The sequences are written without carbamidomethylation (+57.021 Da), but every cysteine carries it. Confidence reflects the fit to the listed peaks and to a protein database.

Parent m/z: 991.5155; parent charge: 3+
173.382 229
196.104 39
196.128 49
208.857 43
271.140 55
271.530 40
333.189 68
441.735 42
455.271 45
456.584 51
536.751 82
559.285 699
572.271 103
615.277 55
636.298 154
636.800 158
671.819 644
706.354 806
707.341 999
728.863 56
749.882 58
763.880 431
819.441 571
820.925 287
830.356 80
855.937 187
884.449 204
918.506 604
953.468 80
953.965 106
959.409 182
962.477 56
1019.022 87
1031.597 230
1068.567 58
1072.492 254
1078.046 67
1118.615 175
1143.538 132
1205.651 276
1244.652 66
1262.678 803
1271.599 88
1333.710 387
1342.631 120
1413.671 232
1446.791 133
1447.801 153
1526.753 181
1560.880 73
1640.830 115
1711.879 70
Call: DGTDRDAVEIAQAALLAGSSLVIFPEGTR
Est. probability: 0.99
Also possible: none in contention
Molecular formula: C128H210N36O45; Theoretical neutral mass: 2971.5251 Da; Precursor mass error: -0.1 ppm; Explained intensity: 86%; From protein: 1-acyl-sn-glycerol-3-phosphate acyltransferase (plsC2, A0A0D8FSB2); Precursor neutral mass: 2971.525 Da; Residues whose order the peaks leave open: D1-V8, P25-E26, G27-R29
Peak labels:
707.34,b(14)++
706.35,y(6)
1262.68,y(12)
559.29,y(5)
671.82,b(13)++
918.51,y(8)
819.44,y(7)
763.88,b(15)++
1333.71,y(13)
1205.65,y(11)
1072.49,b(10)
1413.67,b(14)
1031.60,y(9)
884.45,b(18)++
855.94,b(17)++
959.41,b(9)
1526.75,b(15)
1118.62,y(10)
636.80,b(12)++ isotope
636.30,b(12)++
1447.80,y(14) isotope
1446.79,y(14)
1143.54,b(11)
1342.63,b(13)
572.27,b(11)++
1271.60,b(12)
1019.02,b(21)-H2O++
536.75,b(10)++
830.36,b(8)
333.19,y(3)
1244.65,y(12)-H2O
1068.57,b(22)-H2O++
962.48,b(20)-H2O++
271.14,y(5)-H2O++

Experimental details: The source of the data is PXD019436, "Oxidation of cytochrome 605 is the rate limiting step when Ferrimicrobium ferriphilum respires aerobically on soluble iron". Taxonomy: Ferrimicrobium acidiphilum DSM 19497. The sample: strain: DSM 19497; material: cells. Protein cleavage by trypsin. Setup: Orbitrap Fusion, HCD.